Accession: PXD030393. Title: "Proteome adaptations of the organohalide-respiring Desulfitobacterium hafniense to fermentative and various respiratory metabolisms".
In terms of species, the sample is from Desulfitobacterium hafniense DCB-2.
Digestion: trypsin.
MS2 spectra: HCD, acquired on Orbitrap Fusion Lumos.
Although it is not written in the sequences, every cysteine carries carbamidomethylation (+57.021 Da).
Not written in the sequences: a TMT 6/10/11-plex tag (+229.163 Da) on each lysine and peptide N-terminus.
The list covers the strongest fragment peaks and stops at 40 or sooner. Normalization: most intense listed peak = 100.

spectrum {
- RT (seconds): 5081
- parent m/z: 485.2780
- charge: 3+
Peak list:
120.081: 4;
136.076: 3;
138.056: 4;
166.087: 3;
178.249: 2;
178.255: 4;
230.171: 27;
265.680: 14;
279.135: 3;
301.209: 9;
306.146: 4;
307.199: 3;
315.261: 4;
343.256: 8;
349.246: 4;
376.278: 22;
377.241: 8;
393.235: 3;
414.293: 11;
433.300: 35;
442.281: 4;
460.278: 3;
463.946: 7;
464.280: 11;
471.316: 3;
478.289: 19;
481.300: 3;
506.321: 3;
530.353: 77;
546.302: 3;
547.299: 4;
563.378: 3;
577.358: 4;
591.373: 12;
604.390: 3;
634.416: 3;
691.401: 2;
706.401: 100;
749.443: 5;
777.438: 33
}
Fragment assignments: y1 +K = 376.278; y2 +G = 433.300; y3 +P = 530.353; y3++ = 265.680; b1 +F = 377.241; b2 +T = 478.289; b3 +L = 591.373; b4 +D = 706.401; b5 +A = 777.438; b2-H2O = 460.278; a1 = 349.246; a3 = 563.378; a5 = 749.443; prec-CH4SO+++ = 463.946; immonium F = 120.081; whole tag = 230.171; prec-CH4SO+++ M+1 = 464.280
Matches: {"FTLDAM(+15.99)PGK": "99%"}
Monoisotopic mass: 1452.8052 Da | Mass error: +4.8 ppm | Matched intensity: 81% | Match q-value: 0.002 | Source protein: Flagellar biosynthesis protein FlhA (flhA, B8FTQ1) | Residues: 143-151 | Order not shown by the fragments: none